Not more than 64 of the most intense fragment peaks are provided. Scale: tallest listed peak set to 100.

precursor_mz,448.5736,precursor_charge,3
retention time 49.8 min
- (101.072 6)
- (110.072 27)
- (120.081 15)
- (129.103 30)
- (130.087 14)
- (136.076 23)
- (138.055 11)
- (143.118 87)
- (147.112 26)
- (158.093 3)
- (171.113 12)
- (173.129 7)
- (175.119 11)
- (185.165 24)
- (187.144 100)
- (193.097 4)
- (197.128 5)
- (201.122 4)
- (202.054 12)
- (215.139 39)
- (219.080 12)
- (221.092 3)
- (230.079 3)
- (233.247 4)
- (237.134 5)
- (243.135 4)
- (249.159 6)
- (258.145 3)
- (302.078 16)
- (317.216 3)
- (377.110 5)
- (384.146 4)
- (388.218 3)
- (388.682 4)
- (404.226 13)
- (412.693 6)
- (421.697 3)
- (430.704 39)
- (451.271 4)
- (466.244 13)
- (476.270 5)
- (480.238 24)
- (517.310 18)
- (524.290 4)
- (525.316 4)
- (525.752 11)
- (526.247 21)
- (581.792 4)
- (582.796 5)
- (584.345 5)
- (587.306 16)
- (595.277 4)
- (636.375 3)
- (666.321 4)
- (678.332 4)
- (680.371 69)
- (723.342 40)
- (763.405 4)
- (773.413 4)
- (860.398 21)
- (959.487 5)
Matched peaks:
y1 +R	175.119
y4 +GAY	466.244
y6 +AE	666.321
y7 +G	723.342
y8 +H	860.398
y8^2	430.704
y9^2 +V	480.238
y11^2 +TI	587.306
b2 +GI	171.113
y1-NH3	158.093
y8-H2O^2	421.697
a2	143.118
imm H	110.072
imm Y	136.076
Candidate sequences:
1. GITIVHGAEGAYR [99%]
Modified residues: none; Elemental formula: C59H94N18O18; Theoretical neutral mass: 1342.6993 Da; Mass error: -0.3 ppm; Intensity explained: 36%; Cleavages seen: 7 of 12; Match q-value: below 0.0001; Precursor neutral mass: 1342.699 Da; Residues whose order the peaks leave open: G1-I2, T3-I4, A8-E9, G10-Y12

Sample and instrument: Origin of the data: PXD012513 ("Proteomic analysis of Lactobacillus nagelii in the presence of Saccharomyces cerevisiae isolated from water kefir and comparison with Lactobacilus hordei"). Label-free proteomics of water kefir lactic acid bacteria (Lactobacillus nagelii and Lactobacillus hordei) grown alone or in co-culture with Saccharomyces cerevisiae, to predict metabolic exchange between bacteria and yeast. Cultures were grown in water kefir medium for 10 h in triplicate; this dataset holds a single-culture L. hordei run. Experimental condition: organism: Liquorilactobacillus hordei; strain: TMW 1.1822; material: whole culture cells; treatment: none (single culture); time: 10 hour; medium: water kefir medium. Proteolysis: trypsin. Fragmentation by HCD; spectra measured on Q Exactive HF.